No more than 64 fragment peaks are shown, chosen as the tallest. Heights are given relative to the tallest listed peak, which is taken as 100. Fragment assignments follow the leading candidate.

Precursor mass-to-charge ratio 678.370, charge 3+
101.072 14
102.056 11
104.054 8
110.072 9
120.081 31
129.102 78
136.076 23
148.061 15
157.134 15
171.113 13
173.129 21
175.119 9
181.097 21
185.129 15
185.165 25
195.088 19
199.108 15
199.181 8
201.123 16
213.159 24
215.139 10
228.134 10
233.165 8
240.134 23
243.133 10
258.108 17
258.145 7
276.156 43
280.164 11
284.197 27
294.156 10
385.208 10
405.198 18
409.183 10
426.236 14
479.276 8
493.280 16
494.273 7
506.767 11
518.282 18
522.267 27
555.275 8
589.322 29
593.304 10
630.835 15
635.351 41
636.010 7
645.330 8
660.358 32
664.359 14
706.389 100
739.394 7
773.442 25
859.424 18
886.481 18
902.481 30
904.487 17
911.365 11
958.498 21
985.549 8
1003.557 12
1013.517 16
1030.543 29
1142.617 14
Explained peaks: b(7) (706.389); y(2) (276.156); b(6) (635.351); y(6) (660.358); y(8) (902.481); y(9) (1030.543); y(5) (589.322); b(5) (522.267); y(7) (773.442); internal-TV-28 (173.129); internal-PT-18 (181.097); b(2) (195.088); y(3) (405.198); y(4) (518.282); b(9)-18 (886.481); b(9) (904.487); internal-QE (258.108); b(10)-18^2 (493.280); y(9)-17 (1013.517); internal-TV (201.123); internal-LA (185.129); b(12)^2 (630.835); y(1) (148.061); internal-PT (199.108); internal-LA-28 (157.134); internal-PTVQ (426.236); imm. Q (101.072); y(12)^2 (664.359); internal-PT-28 (171.113); b(10) (1003.557); imm. E (102.056); y(9)-18^2 (506.767); internal-ELAA (385.208); b(4) (409.183); internal-VQ (228.134); internal-EL (243.133); internal-EL-28 (215.139); b(3) (294.156); imm. H (110.072); internal-PTVQE (555.275); b(10)-18 (985.549); y(2)-18 (258.145); a(5) (494.273)
Proposed sequence: GHVDILAPTVQELAALEKE [0.99]
Theoretical neutral mass: 2032.0841 Da; Share of listed intensity explained: 68%; Bonds covered: 16 of 18; Species: Homo sapiens; Measured neutral mass: 2032.088 Da

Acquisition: Species of origin: Homo sapiens. Sample details: strain: HUVEC; material: endothelial cell lysate immunoprecipitate; method: nanoLC-MS/MS Q Exactive, label-free DDA. Fragmented by HCD.